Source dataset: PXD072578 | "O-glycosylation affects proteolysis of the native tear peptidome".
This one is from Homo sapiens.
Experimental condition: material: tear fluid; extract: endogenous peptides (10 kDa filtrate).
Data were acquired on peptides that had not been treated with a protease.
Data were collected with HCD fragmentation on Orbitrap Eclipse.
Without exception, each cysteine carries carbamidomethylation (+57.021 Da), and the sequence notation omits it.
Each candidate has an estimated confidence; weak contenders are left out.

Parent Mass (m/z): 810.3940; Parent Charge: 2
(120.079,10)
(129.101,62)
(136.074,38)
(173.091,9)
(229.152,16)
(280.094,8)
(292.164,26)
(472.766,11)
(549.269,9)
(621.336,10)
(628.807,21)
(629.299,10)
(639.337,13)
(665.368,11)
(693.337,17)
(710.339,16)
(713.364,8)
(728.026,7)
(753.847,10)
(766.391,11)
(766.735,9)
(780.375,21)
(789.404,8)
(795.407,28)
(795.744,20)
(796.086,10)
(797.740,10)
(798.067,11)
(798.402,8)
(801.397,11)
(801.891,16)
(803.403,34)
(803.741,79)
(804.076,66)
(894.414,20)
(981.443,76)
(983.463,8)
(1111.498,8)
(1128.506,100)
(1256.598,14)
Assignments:
280.094,y2 +TC
693.337,y6
780.375,y7 +S
894.414,y8 +N
981.443,y9 +S
1128.506,y10 +F
1256.598,y11 +K
628.807,y11(2+)
710.339,y12(2+) +Y
753.847,y13(2+) +S
1111.498,y10-NH3
621.336,b5-H2O
801.397,parent-H2O(2+)
801.891,parent-NH3(2+)
292.164,internal YK
120.079,imm(F)
136.074,imm(Y)
Leading candidate: LSYKFSNSGSRITC (99%)
PTMs: only the fixed ones; Monoisotopic mass: 1618.7773 Da; Matched intensity: 48%; Cleavages seen: 9 of 13; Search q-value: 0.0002; Source protein: Phospholipase A2, membrane associated (PLA2G2A, P14555); Position in protein: 84-97; Order not shown by the fragments: G9-I12, T13-C14